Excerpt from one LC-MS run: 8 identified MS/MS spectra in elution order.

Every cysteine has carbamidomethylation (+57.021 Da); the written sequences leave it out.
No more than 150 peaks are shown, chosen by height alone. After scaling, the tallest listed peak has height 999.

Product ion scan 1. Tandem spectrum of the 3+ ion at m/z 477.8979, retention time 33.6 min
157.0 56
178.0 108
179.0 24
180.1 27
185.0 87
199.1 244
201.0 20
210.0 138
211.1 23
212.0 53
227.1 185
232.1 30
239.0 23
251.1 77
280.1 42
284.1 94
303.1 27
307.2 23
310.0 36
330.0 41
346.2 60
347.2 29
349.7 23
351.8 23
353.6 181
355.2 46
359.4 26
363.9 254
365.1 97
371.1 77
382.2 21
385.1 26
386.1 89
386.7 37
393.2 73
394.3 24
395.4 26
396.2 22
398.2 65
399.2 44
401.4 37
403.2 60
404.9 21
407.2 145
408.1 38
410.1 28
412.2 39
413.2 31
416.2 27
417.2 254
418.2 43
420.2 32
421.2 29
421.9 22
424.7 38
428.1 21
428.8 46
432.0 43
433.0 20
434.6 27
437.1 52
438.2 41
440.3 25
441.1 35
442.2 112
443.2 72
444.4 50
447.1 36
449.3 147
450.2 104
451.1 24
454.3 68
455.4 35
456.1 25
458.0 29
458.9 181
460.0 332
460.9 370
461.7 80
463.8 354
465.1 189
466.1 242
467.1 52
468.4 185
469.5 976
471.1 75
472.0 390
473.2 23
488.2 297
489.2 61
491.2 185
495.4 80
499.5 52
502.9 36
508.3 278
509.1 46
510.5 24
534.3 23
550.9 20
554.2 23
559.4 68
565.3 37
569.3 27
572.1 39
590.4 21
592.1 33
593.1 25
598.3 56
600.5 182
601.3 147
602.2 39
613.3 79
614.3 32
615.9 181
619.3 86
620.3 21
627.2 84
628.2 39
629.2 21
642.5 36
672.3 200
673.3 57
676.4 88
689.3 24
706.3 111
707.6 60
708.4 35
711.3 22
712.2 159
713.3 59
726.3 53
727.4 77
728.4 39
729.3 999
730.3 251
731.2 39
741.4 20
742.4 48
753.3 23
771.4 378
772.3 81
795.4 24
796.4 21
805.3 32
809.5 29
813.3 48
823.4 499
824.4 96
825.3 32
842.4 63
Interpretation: HTGPGYLSMANAGR (near certain)
Share of listed intensity explained: 20%
Peak identities:
mz,ion
232.1,y2
353.6,y7++
363.9,b7++
393.2,b4
394.3,b4 13C
407.2,b8++
417.2,y4
418.2,y4 13C
463.8,b9-H2O++
472.0,precursor-H2O+++
488.2,y5
489.2,y5 13C
508.3,b10++
613.3,b6
614.3,b6 13C
619.3,y6
620.3,y6 13C
706.3,y7
813.3,b8

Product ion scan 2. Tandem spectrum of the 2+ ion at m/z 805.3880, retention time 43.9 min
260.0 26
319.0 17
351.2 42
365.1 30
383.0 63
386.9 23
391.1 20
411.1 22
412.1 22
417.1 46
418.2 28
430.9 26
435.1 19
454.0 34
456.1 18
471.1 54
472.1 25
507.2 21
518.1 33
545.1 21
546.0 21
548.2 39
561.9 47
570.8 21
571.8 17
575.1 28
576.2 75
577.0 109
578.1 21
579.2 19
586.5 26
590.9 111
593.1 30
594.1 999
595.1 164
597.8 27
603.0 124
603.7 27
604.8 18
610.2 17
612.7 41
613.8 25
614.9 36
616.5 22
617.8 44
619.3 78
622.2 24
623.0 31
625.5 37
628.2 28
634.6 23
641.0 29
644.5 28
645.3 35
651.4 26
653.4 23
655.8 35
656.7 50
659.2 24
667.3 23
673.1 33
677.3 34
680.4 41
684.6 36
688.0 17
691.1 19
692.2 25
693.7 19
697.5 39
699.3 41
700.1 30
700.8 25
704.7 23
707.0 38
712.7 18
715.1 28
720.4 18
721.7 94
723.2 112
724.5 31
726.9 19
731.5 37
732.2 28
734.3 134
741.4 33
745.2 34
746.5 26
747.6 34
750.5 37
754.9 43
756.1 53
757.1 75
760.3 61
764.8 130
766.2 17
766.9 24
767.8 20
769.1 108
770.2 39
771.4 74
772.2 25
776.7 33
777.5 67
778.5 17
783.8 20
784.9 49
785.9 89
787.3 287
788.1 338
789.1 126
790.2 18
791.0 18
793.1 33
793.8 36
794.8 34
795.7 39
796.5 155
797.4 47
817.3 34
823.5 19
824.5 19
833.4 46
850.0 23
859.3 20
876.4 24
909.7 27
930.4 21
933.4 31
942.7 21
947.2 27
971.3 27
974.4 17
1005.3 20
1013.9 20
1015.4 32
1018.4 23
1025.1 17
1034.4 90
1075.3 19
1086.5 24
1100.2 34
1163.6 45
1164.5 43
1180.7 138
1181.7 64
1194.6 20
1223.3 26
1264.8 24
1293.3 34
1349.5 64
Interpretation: FLGEESNVDTTVGGGK (very likely)
Share of listed intensity explained: 11%
Peak identities:
mz,ion
548.2,a5
576.2,b5
619.3,y7
645.3,b6-H2O
734.3,y8
760.3,b7-NH3
796.5,precursor-H2O++
833.4,y9
876.4,b8
930.4,y10-NH3
1034.4,y11
1163.6,y12

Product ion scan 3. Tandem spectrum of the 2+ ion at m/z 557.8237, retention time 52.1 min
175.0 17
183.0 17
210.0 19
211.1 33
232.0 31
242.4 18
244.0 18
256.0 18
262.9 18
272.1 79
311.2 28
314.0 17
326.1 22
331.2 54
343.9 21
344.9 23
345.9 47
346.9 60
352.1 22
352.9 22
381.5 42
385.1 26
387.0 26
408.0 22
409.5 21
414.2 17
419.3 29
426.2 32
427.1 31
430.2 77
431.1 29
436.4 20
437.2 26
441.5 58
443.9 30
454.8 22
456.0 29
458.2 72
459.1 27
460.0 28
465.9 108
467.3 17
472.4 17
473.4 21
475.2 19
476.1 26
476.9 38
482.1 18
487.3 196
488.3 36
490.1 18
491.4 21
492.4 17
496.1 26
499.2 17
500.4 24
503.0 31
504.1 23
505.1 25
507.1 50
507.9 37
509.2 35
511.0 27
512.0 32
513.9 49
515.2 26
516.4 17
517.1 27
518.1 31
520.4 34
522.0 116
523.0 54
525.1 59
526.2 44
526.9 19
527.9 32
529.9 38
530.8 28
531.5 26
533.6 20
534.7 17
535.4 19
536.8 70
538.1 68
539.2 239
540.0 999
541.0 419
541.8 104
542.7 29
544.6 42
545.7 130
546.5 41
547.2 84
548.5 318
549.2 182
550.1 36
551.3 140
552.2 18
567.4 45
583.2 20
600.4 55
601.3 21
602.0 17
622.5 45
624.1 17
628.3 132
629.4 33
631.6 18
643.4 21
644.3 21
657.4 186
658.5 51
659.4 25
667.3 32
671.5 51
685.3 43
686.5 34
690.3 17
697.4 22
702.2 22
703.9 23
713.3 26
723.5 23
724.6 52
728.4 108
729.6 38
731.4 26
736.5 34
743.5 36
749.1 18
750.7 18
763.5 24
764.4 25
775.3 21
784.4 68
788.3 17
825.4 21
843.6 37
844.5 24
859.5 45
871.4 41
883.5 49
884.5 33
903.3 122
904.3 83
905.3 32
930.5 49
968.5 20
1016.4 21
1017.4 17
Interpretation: ALAMAGIGVVGR (near certain)
Share of listed intensity explained: 22%
Peak identities:
mz,ion
232.0,y2
331.2,y3
458.2,b5
459.1,b5 13C
465.9,y10++
487.3,y5
488.3,y5 13C
515.2,b6
548.5,precursor-H2O++
628.3,b7
629.4,b7 13C
657.4,y7
658.5,y7 13C
667.3,b8-H2O
685.3,b8
728.4,y8
729.6,y8 13C
784.4,b9
859.5,y9
883.5,b10
884.5,b10 13C
930.5,y10

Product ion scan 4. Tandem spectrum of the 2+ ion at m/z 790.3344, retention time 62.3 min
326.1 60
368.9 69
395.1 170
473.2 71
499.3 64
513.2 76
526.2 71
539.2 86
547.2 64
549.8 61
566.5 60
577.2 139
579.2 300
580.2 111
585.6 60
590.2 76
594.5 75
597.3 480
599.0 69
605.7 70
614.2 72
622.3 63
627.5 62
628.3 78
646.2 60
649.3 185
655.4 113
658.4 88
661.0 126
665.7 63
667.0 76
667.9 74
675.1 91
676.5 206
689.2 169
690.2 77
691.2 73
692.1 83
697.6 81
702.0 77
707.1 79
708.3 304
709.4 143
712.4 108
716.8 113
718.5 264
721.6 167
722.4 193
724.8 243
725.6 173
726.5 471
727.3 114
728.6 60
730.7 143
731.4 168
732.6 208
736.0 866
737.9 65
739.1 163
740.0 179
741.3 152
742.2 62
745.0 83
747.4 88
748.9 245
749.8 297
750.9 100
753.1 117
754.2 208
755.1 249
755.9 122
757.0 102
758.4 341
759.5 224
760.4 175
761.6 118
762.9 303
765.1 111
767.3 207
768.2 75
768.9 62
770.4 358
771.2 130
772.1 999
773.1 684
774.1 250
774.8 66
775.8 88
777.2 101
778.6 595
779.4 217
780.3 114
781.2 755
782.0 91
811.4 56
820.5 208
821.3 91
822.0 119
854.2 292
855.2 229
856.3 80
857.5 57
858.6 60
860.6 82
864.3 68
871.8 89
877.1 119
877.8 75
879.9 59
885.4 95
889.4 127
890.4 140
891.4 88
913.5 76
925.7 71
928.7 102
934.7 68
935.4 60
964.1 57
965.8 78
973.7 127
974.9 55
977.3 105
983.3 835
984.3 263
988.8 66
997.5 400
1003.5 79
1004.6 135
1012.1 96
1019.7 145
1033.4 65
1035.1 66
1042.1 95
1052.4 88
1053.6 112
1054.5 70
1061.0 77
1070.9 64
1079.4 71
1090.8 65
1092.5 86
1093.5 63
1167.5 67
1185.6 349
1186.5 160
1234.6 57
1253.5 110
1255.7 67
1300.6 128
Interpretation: TDGPLLEECGLDCT (very likely)
Share of listed intensity explained: 21%
Peak identities:
mz,ion
395.1,y3
547.2,y5-H2O
579.2,b6-H2O
580.2,b6-H2O 13C
597.3,b6
726.5,b7
727.3,b7 13C
781.2,precursor-H2O++
854.2,y7
983.3,y8
984.3,y8 13C
997.5,b9-H2O
1167.5,b11-H2O
1185.6,b11
1186.5,b11 13C
1300.6,b12

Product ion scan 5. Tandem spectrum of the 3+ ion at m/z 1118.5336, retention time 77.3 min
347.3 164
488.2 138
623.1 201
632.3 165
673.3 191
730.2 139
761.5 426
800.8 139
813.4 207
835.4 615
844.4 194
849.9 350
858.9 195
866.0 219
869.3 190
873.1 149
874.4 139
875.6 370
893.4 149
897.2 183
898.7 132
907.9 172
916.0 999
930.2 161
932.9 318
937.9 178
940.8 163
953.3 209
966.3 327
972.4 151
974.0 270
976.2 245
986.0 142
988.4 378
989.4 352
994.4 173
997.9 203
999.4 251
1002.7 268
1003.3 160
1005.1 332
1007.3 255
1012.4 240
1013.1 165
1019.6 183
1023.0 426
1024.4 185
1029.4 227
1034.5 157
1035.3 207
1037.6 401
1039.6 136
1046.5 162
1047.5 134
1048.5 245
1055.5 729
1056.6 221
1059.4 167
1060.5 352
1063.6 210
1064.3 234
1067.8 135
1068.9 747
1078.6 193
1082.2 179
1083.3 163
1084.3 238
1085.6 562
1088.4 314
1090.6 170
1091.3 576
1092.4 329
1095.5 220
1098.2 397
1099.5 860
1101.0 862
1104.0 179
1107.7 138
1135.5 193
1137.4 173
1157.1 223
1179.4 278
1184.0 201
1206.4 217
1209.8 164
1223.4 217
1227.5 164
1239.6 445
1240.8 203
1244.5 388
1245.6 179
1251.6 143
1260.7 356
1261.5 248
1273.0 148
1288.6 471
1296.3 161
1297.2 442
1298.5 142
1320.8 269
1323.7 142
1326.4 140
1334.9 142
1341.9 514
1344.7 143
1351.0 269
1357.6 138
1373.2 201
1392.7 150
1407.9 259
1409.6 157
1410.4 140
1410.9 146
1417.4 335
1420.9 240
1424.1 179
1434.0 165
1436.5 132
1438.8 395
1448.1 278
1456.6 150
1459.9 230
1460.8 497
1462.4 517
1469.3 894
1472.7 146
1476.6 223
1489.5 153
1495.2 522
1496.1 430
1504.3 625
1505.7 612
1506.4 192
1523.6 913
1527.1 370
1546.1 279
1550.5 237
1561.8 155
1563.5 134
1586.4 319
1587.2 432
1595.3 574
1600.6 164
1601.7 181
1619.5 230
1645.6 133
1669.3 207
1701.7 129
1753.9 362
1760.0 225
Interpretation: STLDPSAYGDQSSTITEDQIQQNLEDGLTVK (very likely)
Share of listed intensity explained: 27%
Peak identities:
mz,ion
347.3,y3
632.3,y6
761.5,y7
835.4,b8
874.4,y8 or b9-H2O
916.0,y16++
988.4,y9
1007.3,b10
1023.0,y18++
1055.5,b20++
1135.5,b11
1244.5,y11
1245.6,y11 13C
1297.2,b24++
1341.9,y24++
1357.6,y12
1420.9,y26++
1438.8,b27-H2O++
1469.3,y27++
1495.2,b28-H2O++
1504.3,b28++
1523.6,b15
1527.1,y28++
1595.3,b30-H2O++
1753.9,b17

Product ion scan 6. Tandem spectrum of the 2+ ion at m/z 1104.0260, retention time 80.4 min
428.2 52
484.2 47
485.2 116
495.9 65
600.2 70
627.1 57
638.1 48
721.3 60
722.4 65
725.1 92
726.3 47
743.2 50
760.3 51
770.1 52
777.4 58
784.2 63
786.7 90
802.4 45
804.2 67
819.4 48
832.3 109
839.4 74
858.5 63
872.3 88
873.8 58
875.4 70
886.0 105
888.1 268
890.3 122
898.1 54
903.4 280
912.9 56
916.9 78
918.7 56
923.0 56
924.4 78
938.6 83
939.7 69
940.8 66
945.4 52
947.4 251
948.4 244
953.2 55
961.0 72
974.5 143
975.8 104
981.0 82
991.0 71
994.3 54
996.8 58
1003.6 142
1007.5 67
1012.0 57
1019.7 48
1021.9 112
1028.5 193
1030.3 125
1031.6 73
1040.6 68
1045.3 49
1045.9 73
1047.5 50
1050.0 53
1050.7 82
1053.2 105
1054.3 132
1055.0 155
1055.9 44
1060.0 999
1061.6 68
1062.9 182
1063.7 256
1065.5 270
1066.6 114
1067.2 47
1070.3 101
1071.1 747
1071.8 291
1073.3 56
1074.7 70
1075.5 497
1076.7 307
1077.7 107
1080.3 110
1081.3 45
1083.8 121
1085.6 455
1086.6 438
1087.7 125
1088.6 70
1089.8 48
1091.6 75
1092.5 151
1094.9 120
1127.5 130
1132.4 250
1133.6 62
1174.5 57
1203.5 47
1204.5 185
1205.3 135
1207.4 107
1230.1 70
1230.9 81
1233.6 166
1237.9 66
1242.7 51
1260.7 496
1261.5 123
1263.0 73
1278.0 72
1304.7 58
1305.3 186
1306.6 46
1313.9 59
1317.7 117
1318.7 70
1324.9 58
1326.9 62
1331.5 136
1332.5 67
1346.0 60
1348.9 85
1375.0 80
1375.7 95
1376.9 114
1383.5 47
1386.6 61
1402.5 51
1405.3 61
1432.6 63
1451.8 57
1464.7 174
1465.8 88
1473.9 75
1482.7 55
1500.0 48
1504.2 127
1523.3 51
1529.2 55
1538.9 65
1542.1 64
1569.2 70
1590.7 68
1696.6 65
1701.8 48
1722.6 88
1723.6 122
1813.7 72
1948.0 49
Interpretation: FTAEDVAAAAGGATAAGASLQEID (very likely)
Share of listed intensity explained: 22%
Peak identities:
mz,ion
600.2,y5-NH3
777.4,a8
832.3,y8
858.5,b9-H2O
903.4,y9
947.4,b10
974.5,y10
1061.6,b12
1075.5,y11
1076.7,y11 13C
1094.9,precursor-H2O++
1132.4,b13
1133.6,b13 13C
1203.5,y13
1233.6,b14
1260.7,y14
1261.5,y14 13C
1304.7,b15
1331.5,y15
1332.5,y15 13C
1375.7,b16
1432.6,b17
1473.9,y17
1590.7,b19

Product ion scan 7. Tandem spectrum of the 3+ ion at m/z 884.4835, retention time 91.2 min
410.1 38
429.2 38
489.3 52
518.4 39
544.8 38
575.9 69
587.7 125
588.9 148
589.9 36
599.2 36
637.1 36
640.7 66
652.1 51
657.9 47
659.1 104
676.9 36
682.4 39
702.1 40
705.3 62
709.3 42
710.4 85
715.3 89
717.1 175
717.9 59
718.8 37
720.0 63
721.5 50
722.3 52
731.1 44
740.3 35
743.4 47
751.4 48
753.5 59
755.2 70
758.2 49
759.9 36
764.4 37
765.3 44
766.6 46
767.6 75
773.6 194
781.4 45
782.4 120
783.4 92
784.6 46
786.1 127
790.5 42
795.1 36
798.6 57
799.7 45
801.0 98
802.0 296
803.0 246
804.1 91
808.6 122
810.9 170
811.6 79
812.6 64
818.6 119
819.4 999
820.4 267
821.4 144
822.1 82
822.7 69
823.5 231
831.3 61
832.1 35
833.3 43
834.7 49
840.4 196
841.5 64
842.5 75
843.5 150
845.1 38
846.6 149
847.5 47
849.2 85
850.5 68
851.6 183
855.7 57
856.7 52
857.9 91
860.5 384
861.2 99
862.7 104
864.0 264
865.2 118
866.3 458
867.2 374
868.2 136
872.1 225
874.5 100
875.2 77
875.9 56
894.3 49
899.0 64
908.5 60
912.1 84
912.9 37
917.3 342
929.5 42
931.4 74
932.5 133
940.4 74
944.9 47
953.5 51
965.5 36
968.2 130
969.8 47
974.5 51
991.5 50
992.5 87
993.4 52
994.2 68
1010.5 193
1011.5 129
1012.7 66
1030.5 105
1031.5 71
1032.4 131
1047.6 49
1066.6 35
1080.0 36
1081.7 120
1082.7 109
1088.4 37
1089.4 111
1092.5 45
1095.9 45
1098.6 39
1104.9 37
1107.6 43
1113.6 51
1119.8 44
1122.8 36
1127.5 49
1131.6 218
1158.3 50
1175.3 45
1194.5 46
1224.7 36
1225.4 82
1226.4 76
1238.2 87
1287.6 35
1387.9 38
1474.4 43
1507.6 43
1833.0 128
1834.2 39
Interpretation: ISTPEAQLGLPELTLGVIPGFGGTQR (very likely)
Share of listed intensity explained: 31%
Peak identities:
mz,ion
599.2,b6
717.1,b14-H2O++
722.3,y7
782.4,b15++
802.0,b16-H2O++
810.9,b16++
819.4,y8
820.4,y8 13C
823.5,b8-NH3
840.4,b8
841.5,b8 13C
851.6,b17-H2O++
860.5,b17++
917.3,b18++
932.5,y9
992.5,b10-H2O
1010.5,b10
1011.5,b10 13C
1088.4,y11
1089.4,b11-H2O
1107.6,b11
1833.0,b18

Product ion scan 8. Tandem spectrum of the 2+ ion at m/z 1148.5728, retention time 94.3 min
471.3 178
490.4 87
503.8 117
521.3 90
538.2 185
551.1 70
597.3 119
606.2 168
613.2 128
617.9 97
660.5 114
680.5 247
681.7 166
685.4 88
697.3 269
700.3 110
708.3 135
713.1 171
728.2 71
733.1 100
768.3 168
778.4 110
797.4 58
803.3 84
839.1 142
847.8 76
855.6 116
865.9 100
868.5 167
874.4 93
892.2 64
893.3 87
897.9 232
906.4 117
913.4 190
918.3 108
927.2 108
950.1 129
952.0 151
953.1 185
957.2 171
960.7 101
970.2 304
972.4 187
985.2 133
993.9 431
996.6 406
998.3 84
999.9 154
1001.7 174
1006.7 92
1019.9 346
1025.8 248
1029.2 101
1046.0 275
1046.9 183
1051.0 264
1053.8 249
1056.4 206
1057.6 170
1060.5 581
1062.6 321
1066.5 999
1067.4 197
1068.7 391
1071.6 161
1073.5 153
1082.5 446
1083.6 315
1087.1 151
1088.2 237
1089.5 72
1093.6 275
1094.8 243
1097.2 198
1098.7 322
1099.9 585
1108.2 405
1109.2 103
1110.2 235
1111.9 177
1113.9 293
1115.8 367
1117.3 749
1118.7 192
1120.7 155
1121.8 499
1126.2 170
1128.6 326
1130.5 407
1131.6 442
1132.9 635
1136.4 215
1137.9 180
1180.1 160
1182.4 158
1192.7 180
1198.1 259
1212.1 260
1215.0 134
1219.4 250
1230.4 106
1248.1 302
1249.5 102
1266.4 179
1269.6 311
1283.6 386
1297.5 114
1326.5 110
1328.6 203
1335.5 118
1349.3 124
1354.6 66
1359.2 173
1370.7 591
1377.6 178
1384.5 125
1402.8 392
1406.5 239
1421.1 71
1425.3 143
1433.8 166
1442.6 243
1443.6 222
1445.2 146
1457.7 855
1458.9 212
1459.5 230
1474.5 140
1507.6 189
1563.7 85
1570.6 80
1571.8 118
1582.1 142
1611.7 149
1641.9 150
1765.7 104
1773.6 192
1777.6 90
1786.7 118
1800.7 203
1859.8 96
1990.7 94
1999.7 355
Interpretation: IADELLALSSAELDDYSALMR (very likely)
Share of listed intensity explained: 8%
Peak identities:
mz,ion
490.4,y4
970.2,y8
1283.6,y11
1370.7,y12
1457.7,y13
1641.9,y15

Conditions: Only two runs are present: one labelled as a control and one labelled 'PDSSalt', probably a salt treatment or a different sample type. The sample was digested using trypsin. How were the ions fragmented? By CID. Fragments were measured at unit resolution, so match them within 0.5 m/z.